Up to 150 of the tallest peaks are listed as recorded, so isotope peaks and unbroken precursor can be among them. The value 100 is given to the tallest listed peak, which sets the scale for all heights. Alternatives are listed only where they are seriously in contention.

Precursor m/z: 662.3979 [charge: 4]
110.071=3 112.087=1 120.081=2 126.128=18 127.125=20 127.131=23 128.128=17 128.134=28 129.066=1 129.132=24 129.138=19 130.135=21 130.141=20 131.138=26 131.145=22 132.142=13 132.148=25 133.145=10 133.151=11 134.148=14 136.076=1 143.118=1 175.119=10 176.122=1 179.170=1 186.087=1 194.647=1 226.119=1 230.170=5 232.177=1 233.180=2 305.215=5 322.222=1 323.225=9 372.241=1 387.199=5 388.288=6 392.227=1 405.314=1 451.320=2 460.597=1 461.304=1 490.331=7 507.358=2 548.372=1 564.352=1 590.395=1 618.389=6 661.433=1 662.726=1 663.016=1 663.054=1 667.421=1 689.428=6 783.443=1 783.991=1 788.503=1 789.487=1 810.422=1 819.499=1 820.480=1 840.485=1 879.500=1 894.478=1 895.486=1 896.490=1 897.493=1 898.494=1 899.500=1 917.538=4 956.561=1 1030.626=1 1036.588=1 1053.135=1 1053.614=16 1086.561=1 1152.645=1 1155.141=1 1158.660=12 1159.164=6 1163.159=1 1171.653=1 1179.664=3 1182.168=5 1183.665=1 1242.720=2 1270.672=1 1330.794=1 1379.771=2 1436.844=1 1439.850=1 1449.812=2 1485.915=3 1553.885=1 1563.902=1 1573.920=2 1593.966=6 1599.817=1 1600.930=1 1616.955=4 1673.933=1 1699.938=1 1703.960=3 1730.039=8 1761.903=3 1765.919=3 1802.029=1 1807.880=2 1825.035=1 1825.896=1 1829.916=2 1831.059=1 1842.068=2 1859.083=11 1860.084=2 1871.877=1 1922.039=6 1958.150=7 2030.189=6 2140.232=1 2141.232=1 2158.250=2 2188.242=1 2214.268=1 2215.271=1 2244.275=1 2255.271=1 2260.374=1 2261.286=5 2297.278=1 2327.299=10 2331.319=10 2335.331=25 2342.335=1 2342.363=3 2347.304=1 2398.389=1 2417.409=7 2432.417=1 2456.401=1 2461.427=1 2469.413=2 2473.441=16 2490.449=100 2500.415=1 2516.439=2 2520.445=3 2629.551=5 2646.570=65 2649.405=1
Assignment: (tmtpro)-KGQAVELMK(tmtpro)PHK(tmtpro)PDR
Assignment confidence: more likely than not, 75%
Other candidates: K(tmtpro)GQAVELMK(tmtpro)PHK(tmtpro)PDR [less likely, 20%]
The fragments leave the site open.
Protein: Protein phosphatase 1E (Ppm1e, Q80Z30) | Residues: 354-368 | Neutral mass: 2645.562 Da
Peak annotations (best match): Imm-H (110.071) | Imm-R-NH3 (112.087) | reporter ion (126.128) | reporter ion (127.125) | reporter ion (127.131) | reporter ion (128.128) | reporter ion (128.134) | reporter ion (129.132) | reporter ion (129.138) | reporter ion (130.135) | reporter ion (130.141) | reporter ion (131.138) | reporter ion (131.145) | reporter ion (132.142) | reporter ion (132.148) | reporter ion (133.145) | reporter ion (133.151) | reporter ion (134.148) | y1 (175.119) | y1 M+1 (176.122) | intact tag (305.215) | y3 (387.199) | a1 (405.314) | b2 (490.331) | a3 (590.395) | b3 (618.389) | a4 (661.433) | internal K(tmtpro)PH (667.421) | b4 (689.428) | b5 (788.503) | y4 (819.499) | internal PHK(tmtpro)PD (879.500) | b6 (917.538) | y5 (956.561) | b7 (1030.626) | y6-NH3 (1036.588) | y6 (1053.614) | y7 (1485.915) | b9 (1593.966) | y8 (1616.955) | y9 (1730.039) | y10-NH3 (1842.068) | y10 (1859.083) | y10 M+1 (1860.084) | y11 (1958.150) | y13-NH3 (2140.232) | y13-NH3 M+1 (2141.232) | y14 (2214.268) | y14 M+1 (2215.271) | b12 (2260.374) | prec (2646.570)

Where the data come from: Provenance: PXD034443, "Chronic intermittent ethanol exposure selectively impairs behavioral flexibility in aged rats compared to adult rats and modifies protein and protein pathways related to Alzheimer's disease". The sample was taken from Rattus norvegicus. Sample conditions: material: hippocampus; time: young adult (8 weeks old at start); tmt mix: ethanol gavage and water gavage rats; fraction: 11. Proteins were cut into peptides with trypsin. The mass spectrometer used for acquisition was Q Exactive HF.